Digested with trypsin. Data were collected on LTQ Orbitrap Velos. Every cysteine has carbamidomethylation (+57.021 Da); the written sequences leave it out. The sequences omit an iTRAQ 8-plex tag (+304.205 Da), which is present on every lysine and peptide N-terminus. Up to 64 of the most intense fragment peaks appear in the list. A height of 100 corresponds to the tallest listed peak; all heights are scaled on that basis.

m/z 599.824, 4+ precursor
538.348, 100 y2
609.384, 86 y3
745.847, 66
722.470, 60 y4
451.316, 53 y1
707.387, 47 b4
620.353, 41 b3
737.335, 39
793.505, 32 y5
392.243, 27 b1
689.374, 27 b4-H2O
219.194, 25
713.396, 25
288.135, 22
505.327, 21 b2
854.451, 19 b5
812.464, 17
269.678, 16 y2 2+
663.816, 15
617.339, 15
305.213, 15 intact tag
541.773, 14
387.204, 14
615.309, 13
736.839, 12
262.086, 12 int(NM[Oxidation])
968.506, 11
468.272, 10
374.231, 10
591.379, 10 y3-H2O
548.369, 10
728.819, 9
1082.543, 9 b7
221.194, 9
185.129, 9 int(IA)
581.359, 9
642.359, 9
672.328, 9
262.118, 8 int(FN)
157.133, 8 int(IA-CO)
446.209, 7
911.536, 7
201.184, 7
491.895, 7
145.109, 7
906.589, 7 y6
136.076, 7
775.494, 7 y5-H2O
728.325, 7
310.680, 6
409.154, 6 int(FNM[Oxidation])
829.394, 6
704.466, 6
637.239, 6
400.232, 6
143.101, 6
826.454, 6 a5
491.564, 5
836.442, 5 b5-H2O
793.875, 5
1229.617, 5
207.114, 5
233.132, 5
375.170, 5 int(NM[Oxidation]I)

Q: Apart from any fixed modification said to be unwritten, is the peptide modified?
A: Yes, the peptide bears oxidation on M10.

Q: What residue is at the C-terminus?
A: Lysine, written K.

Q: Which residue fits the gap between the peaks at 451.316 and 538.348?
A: The two peaks differ by 87.032; this matches serine (S), residue mass 87.032.

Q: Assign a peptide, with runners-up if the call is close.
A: SIDSFNNFNM[Oxidation]IALASK
Confidence: firm

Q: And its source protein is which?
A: Clathrin heavy chain (PTTT1_LOCUS16093, A0A8J9S6R4), residues 14 to 29.

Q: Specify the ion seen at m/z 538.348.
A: Ion: y2. m/z: 538.348. Corresponds to the last 2 residues (SK), charge 1+.

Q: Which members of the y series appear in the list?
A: y1, y2, y3, y4, y5 and y6.